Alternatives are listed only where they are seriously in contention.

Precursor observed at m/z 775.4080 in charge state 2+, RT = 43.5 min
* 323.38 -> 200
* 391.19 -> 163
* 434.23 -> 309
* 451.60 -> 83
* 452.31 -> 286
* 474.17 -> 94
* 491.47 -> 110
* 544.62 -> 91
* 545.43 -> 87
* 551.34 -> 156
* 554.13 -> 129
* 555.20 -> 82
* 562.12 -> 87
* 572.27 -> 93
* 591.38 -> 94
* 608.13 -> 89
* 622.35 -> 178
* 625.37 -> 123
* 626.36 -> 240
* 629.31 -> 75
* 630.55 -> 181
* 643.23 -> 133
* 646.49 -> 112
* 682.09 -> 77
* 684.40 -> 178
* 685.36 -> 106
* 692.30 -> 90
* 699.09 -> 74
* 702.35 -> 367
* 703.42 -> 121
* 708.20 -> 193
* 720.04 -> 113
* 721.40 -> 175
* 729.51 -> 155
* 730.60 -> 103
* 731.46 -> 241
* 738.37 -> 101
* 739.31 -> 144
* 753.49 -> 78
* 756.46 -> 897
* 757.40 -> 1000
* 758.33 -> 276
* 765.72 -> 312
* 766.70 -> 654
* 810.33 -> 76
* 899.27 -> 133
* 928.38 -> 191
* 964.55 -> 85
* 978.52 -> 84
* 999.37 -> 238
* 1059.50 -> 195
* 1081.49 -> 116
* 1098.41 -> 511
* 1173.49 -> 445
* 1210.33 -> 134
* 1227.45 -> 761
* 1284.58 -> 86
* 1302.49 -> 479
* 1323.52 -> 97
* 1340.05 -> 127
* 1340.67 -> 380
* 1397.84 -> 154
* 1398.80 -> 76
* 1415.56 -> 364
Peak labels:
323.38 y3 +LGK[+6.0201]
452.31 y4 +E
551.34 y5 +V
622.35 y6 +A
899.27 y8 +NY
1059.50 y9 +C[+57.0215]
1173.49 y10 +N
1302.49 y11 +E
1415.56 y12 +L
928.38 b7
999.37 b8 +A
1098.41 b9 +V
1227.45 b10 +E
1340.67 b11 +L
434.23 y4-18
1284.58 y11-18
474.17 b4-17
1081.49 b9-17
1323.52 b11-17
491.47 b4 or b8-18(2+)
766.70 precursor-18(2+)
Candidate peptides:
#1 K[+6.0201]LENC[+57.0215]NYAVELGK[+6.0201] (0.95)
Modified residues: a heavy SILAC label on K1, carbamidomethylation on C5 and a heavy SILAC label on K13
Formula: C54[13C]12H108N18O22S
Residues whose order the peaks leave open: N6-Y7, G12-K13

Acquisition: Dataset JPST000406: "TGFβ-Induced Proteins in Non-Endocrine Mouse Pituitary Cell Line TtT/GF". The sample was taken from Mus musculus. The sample: strain: TtT/GF; material: cultured cells; silac mix: vehicle (light) and SB431542 TGFβ receptor I inhibitor (heavy); fraction: fraction 11. Proteins were cut into peptides with trypsin. Spectrometer: LTQ Orbitrap. The fragment scans are low resolution (about ±0.5 m/z).